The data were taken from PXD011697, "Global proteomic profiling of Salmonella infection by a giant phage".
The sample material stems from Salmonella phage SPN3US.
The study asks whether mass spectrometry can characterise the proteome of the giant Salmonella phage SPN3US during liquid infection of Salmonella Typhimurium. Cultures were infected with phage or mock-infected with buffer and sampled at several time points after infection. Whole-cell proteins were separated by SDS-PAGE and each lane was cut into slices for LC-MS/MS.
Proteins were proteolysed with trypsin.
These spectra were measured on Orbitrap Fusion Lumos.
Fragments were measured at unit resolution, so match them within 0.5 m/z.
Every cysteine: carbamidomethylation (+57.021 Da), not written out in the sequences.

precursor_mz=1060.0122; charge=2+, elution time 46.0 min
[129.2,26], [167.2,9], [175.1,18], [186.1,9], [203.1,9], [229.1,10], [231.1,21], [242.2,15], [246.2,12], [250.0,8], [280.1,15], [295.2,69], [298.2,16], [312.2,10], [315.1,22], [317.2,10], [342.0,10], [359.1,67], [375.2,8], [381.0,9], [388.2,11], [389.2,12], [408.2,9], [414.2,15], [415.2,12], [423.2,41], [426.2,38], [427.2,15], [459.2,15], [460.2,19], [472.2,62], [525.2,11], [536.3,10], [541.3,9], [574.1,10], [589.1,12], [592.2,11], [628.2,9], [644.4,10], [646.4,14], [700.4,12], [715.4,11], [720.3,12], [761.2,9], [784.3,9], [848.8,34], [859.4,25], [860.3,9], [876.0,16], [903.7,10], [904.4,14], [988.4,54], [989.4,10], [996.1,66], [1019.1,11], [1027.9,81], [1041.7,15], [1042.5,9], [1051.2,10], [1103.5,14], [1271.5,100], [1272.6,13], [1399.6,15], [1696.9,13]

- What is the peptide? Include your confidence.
  M(ox)M(ox)QPSIKPADEGSAGDIIAR
Probability: 99%

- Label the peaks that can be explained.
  [(175.1, "y1"), (229.1, "y2-NH3"), (246.2, "y2"), (295.2, "b2"), (342.0, "y3-NH3"), (359.1, "y3"), (423.2, "b3"), (472.2, "y4"), (589.1, "b5-H2O"), (644.4, "y6"), (700.4, "y14 2+"), (715.4, "y7"), (720.3, "b6"), (784.3, "y8-H2O"), (848.8, "y17 2+"), (859.4, "y9"), (860.3, "y9 isotope"), (988.4, "y10"), (989.4, "y10 isotope"), (1051.2, "prec-H2O 2+"), (1103.5, "y11"), (1271.5, "y13"), (1272.6, "y13 isotope"), (1399.6, "y14"), (1696.9, "y17")]

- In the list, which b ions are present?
  b2, b3 and b6.

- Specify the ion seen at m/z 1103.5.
  m/z 1103.5 is labelled y11, which refers to the last 11 residues (DEGSAGDIIAR), charge 1+.